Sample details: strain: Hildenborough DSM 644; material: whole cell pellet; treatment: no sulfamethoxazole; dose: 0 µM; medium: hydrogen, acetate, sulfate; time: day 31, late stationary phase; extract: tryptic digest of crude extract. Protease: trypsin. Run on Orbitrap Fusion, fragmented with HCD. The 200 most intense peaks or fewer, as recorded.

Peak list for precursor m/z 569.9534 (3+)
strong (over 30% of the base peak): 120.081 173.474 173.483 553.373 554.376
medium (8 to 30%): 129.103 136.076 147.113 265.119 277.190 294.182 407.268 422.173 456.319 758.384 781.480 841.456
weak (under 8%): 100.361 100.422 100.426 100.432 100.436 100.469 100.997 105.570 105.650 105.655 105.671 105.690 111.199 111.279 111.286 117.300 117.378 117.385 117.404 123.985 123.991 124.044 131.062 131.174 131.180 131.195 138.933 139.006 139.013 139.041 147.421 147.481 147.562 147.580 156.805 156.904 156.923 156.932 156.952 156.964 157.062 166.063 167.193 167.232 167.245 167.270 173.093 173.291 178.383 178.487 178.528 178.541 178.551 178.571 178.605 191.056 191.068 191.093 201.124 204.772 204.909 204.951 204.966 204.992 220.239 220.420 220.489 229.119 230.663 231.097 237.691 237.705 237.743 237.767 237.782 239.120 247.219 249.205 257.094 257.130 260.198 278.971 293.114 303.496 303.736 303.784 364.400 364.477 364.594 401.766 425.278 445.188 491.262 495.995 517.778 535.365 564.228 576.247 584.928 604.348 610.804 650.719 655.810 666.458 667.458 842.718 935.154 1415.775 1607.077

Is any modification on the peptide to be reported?
Modifications to report: none.

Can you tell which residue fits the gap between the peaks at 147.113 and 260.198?
The difference is 113.085, which corresponds to leucine or isoleucine (L/I), residue mass 113.084.

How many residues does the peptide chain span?
15 amino acid residues.

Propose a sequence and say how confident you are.
EYFATEDADIPPVLK
Certainty: 99%

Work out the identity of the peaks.
F immonium at 120.081; y1-H2O at 129.103; Y immonium at 136.076; y1 at 147.113; y2 at 260.198; a2 at 265.119; y5²⁺ at 277.190; b2 at 293.114; internal PPV at 294.182; internal IPPV at 407.268; b3-H2O at 422.173; y4 at 456.319; y5 at 553.373; y5+i at 554.376; y6 at 666.458; y6+i at 667.458; y7 at 781.480

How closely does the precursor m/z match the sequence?
That is an error of -1.1 ppm, since the calculated m/z is 569.9540.

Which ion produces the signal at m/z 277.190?
The ion y5²⁺ accounts for m/z 277.190: the last 5 residues (PPVLK), charge 2+.

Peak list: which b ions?
b2.